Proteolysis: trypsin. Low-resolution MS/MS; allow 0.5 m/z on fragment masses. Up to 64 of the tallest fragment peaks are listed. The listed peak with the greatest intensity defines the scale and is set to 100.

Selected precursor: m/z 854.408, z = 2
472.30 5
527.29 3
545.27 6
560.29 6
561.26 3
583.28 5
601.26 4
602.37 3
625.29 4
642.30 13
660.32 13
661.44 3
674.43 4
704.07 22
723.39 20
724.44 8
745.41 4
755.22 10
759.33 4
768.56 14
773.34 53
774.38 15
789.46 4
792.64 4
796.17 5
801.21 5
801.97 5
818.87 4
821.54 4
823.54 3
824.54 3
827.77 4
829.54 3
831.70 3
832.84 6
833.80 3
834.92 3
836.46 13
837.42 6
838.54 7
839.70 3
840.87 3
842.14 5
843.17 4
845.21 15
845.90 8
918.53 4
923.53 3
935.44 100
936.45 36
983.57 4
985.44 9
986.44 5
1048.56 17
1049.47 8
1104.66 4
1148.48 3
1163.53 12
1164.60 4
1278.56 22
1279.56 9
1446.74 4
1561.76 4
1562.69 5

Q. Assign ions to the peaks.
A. {"560.29": "y5", "723.39": "y6", "838.54": "y7", "935.44": "y8", "1048.56": "y9", "1163.53": "y10", "1278.56": "y11", "704.07": "y12^2", "768.56": "y13^2", "545.27": "b5", "660.32": "b6", "773.34": "b7", "985.44": "b9", "1148.48": "b10", "1446.74": "b13", "1561.76": "b14", "472.30": "y4-17", "527.29": "b5-18", "642.30": "b6-18", "755.22": "b7-18", "745.41": "a7", "845.21": "precursor-18^2", "661.44": "b6 13C", "724.44": "y6 13C", "774.38": "b7 13C", "839.70": "y7 13C", "936.45": "y8 13C", "986.44": "b9 13C", "1049.47": "y9 13C", "1164.60": "y10 13C", "1279.56": "y11 13C", "1562.69": "b14 13C"}

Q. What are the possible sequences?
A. TAEKDDIPDYAQVDK
Confidence: very strong, 99%